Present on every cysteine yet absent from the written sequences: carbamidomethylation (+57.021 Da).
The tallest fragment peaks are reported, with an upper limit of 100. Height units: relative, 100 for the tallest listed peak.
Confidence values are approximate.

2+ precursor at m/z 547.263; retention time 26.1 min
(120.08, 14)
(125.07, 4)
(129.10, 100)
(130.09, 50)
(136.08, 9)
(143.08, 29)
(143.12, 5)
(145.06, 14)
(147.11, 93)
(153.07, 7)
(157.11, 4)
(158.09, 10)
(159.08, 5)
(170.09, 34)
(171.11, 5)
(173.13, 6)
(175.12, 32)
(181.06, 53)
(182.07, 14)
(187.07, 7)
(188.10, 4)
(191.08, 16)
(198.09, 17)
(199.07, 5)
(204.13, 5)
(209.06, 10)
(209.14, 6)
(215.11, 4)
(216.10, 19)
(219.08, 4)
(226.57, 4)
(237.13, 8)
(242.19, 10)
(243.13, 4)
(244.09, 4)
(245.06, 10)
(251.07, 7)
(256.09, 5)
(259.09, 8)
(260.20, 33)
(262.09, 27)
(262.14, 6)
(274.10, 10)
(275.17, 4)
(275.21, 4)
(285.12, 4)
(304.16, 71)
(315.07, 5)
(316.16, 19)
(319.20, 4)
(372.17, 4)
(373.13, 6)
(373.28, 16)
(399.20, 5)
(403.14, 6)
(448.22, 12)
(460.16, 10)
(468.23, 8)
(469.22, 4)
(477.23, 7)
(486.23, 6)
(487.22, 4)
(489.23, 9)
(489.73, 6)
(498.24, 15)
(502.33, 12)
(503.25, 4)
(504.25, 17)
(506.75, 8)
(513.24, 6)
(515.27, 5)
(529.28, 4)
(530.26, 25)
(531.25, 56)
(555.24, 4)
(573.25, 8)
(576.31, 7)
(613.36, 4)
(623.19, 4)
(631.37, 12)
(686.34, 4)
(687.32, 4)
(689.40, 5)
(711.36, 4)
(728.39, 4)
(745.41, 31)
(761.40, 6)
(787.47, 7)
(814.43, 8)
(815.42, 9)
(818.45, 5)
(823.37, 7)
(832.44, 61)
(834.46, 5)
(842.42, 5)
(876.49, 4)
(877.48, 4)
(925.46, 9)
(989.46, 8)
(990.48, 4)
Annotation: y1-H2O (129.10); y1 (147.11); y7 (832.44); y1-NH3 (130.09); y2 (260.20); y6 (745.41); b2 (262.09); b2-CH4SO (198.09); y3 (373.28); y5 (631.37); y4 (502.33); y2-H2O (242.19); internal SNEE (460.16); b2-NH3 (245.06); y7-NH3 (815.42); y7-H2O (814.43); y6-NH3 (728.39); y5-H2O (613.36); internal EEL (372.17); b3-CH4SO (285.12)
Best candidate: NM(ox)SNEELLK
Confidence: very strong, 99%
Monoisotopic mass: 1092.5121 Da; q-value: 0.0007; Protein match: Large ribosomal subunit protein uL29 (rpmC, H9UD89); Measured neutral mass: 1092.511 Da

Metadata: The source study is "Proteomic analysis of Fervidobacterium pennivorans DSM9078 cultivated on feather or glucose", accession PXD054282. Sample origin: Fervidobacterium pennivorans DSM 9078. Experimental condition: strain: DSM 9078; genome: CP003260. The protein sample was treated with trypsin for digestion. Acquired on Orbitrap Exploris 480.